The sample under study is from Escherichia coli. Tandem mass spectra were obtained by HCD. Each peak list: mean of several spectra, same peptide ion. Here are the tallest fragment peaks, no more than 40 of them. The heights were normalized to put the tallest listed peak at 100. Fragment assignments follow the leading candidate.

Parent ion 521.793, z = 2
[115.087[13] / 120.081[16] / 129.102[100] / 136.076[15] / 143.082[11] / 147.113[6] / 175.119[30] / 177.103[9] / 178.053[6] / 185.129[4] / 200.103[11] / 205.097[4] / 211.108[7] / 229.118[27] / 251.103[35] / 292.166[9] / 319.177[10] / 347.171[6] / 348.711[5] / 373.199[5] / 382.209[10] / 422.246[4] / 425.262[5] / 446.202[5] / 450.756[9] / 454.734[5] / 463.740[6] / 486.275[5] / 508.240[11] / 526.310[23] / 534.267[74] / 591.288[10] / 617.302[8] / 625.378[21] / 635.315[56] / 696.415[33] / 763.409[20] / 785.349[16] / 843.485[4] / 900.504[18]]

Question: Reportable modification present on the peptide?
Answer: None.

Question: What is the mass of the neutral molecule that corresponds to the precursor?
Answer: From (m/z − 1.00728) × 2 we get 1041.571 Da.

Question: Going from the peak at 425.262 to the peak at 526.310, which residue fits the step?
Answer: The gap equals 101.048 and corresponds to threonine (T), which has a residue mass of 101.048.

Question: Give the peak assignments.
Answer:
175.119 → y1 +R
425.262 → y3 +HI
526.310 → y4 +T
625.378 → y5 +V
696.415 → y6 +A
348.711 → y6^2
843.485 → y7 +F
422.246 → y7^2
900.504 → y8 +G
450.756 → y8^2
486.275 → y9^2 +A
143.082 → b2 +AA
200.103 → b3 +G
347.171 → b4 +F
115.087 → a2
319.177 → a4
120.081 → immonium F

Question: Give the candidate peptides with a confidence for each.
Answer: AAGFAVTHIR (confidence 99%)

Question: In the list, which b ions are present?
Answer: b2, b3 and b4.

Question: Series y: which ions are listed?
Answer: y1, y3, y4, y5, y6, y7, y8 and y9.